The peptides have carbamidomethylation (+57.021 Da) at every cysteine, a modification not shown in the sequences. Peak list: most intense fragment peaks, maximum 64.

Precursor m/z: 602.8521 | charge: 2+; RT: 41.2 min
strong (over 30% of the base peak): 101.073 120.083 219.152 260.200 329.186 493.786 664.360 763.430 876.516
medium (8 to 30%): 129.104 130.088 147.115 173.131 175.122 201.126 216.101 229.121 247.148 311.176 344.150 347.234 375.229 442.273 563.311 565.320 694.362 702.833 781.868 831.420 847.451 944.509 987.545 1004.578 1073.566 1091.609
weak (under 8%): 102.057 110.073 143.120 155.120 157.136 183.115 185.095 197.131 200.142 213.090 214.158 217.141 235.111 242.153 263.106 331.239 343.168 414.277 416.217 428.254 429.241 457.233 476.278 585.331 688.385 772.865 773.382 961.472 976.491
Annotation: 147.115 [y1 +K] | 260.200 [y2 +L] | 347.234 [y3 +S] | 476.278 [y4 +E] | 563.311 [y5 +S] | 664.360 [y6 +T] | 763.430 [y7 +V] | 876.516 [y8 +L] | 1004.578 [y9 +Q] | 1091.609 [y10 +S] | 201.126 [b2 +LS] | 329.186 [b3 +Q] | 442.273 [b4 +L] | 129.104 [y1-H2O] | 130.088 [y1-NH3] | 987.545 [y9-NH3] | 493.786 [y9-H2O 2+] | 183.115 [b2-H2O] | 311.176 [b3-H2O] | 173.131 [a2] | 414.277 [a4] | 214.158 [QL-CO internal] | 216.101 [SQ internal] | 242.153 [QL internal] | 428.254 [SQLV internal] | 101.073 [Q immonium] | 102.057 [E immonium]
Ranking:
1. LSQLVTSESLK | 0.99
Modifications: none
Elemental formula: C52H93N13O19
Precursor mass error: +15.4 ppm
Explained intensity: 59%
Protein match: Penicillin-binding transpeptidase domain-containing protein (RAK27_00965, A0AAW9JLF4)
Position in protein: 63-73
Precursor neutral mass: 1203.690 Da
Probably co-isolated: FVGTSDEELHENLYR (3+, m/z 603.63): 175.122 [y1] | 247.148 [b2] | 565.320 [y4] | 694.362 [y5] | 831.420 [y6] | 944.509 [y7]

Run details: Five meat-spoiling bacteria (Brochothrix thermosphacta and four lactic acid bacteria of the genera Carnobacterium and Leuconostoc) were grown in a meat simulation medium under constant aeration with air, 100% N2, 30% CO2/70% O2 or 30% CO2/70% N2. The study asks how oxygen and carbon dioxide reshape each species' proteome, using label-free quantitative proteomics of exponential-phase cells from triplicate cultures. Sample details: material: bacterial cells; medium: meat simulation medium; time: exponential growth phase. Proteolysis was carried out with trypsin. Mass spectrometer: Q Exactive HF-X. Fragmentation method: HCD.